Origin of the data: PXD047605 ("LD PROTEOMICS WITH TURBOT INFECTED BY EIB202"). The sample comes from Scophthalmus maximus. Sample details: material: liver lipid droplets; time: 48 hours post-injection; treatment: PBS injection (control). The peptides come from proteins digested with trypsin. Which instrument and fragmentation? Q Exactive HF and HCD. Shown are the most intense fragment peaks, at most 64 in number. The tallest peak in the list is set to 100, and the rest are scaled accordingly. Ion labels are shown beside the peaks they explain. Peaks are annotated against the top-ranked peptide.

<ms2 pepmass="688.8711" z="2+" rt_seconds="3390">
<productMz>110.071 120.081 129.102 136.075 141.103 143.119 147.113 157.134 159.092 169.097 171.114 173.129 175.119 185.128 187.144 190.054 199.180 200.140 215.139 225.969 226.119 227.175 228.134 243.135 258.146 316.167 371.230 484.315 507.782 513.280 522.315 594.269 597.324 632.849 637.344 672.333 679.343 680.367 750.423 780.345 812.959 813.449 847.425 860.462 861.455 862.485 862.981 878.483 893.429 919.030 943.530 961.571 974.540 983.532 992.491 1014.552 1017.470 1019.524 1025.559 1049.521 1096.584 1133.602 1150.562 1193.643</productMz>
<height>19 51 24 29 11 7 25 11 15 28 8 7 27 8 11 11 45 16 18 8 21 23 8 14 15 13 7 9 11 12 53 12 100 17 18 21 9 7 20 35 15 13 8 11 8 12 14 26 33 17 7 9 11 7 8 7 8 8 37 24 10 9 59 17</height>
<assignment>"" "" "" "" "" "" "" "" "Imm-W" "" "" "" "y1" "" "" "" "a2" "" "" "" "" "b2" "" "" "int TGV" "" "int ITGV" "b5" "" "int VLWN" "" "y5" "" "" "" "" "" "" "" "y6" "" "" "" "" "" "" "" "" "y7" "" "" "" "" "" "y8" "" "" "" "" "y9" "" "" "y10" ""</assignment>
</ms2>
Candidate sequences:
* IITGVLWNMSSR [high, 99%]
Chemical formula: C61H101N17O17S
Monoisotopic mass: 1375.7282 Da
Precursor mass error: -0.4 ppm
Intensity explained: 27%
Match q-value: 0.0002
Neutral mass: 1375.728 Da
Stretches of unproven order: N8-S11